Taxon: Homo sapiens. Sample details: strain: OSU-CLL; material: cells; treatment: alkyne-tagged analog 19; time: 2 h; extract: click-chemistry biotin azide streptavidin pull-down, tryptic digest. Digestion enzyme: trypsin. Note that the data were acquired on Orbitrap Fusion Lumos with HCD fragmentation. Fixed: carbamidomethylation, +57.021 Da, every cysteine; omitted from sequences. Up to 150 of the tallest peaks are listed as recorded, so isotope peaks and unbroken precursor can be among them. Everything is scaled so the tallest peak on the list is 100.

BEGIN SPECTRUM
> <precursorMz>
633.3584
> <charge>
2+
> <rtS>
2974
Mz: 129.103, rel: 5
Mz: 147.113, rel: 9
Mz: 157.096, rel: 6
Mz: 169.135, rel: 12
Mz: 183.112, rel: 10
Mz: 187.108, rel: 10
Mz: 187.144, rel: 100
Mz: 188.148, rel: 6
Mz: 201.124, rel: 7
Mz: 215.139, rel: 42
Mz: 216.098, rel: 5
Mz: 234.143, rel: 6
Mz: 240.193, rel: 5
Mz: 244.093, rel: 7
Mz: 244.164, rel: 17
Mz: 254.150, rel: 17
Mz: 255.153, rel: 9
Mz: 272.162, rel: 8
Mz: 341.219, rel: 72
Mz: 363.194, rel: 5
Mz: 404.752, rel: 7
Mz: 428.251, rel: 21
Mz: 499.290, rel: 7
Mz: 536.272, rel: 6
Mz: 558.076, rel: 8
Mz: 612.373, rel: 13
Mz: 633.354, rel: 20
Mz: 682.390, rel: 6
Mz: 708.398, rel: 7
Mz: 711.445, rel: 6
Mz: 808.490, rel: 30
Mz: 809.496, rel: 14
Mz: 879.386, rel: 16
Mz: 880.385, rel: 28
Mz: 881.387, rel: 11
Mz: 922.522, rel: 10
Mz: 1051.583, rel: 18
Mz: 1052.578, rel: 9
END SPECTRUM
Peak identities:
  147.11 y1 +K
  244.16 y2 +P
  341.22 y3 +P
  428.25 y4 +S
  499.29 y5 +A
  612.37 y6 +L
  711.45 y7 +V
  808.49 y8 +P
  404.75 y8^2
  922.52 y9 +N
  1051.58 y10 +E
  215.14 b2 +TL
  129.10 y1-H2O
  187.14 a2
  216.10 EN-CO internal
  244.09 EN internal
  254.15 LAS-H2O internal
  272.16 LAS internal
  188.15 a2 isotope
  809.50 y8 isotope
  1052.58 y10 isotope
Suggested sequence: TLENPVLASPPK, 99%
Calculated mass: 1264.7027 Da
Share of listed intensity explained: 71%
Bonds covered: 10 of 11
Species: Homo sapiens
Measured neutral mass: 1264.702 Da